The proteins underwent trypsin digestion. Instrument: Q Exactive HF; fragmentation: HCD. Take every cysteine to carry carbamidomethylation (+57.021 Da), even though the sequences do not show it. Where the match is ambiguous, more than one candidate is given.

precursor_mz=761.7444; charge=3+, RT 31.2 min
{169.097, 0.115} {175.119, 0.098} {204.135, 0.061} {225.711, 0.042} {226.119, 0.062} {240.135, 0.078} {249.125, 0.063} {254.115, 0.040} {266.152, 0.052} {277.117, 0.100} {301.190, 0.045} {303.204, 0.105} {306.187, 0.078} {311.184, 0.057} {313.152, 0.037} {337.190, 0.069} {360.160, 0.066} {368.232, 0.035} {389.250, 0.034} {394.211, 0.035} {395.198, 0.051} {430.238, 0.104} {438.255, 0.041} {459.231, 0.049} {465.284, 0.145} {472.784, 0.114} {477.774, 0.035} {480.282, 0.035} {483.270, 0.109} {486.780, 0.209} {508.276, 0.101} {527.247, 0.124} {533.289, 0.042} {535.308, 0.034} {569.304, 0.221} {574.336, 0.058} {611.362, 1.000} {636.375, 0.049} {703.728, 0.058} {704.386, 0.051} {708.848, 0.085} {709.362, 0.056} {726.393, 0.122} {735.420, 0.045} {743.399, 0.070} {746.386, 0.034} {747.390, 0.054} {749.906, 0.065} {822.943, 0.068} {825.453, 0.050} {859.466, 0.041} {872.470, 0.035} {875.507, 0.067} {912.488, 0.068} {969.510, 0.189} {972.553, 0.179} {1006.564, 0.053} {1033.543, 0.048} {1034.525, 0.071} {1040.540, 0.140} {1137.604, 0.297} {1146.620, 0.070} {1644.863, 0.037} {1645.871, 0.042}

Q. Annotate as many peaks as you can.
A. y2 (204.135), y3 (301.190), y6 (611.362), y6^2+ (306.187), y7 (726.393), y8 (825.453), y9 (912.488), y10 (969.510), y11 (1040.540), y12 (1137.604), y12^2+ (569.304), y17 (1644.863), y17^2+ (822.943), y21^2+ (1006.564), b11 (1033.543), b12 (1146.620), y7-17 (709.362), b3-18 (254.115), PA internal (169.097), PAG internal (226.119), PAA internal (240.135), PPA internal (266.152), PGR internal (311.184), PAGS internal (313.152), PPAA internal (337.190), PAAK internal (368.232), PPAAK internal (465.284), PPAEL internal (508.276), PAGSVD internal (527.247), y17 isotope (1645.871)

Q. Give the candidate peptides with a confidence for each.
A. {"SSPPAAKPPAELPAGSVDPGRPGK": 0.99}